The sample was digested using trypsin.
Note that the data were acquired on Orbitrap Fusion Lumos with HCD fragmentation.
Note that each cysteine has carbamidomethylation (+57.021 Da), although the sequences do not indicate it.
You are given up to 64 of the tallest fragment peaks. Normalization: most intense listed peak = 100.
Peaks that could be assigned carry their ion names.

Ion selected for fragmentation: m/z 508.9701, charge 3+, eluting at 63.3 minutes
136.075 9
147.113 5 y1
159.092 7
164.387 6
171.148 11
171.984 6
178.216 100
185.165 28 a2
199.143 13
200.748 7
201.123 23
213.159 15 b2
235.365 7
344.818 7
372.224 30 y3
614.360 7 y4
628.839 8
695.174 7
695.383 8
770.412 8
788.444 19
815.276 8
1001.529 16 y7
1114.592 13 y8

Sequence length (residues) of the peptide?
It contains 12 residues.

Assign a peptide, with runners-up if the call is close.
LVVVLCNLK(gg)PQK
Est. probability: 0.99

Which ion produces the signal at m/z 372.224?
That peak, m/z 372.224, is y3: the last 3 residues (PQK), charge 1+.

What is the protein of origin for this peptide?
Tyrosine--tRNA ligase, cytoplasmic (YARS1, P54577), residues 419 to 430.

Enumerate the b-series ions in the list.
b2.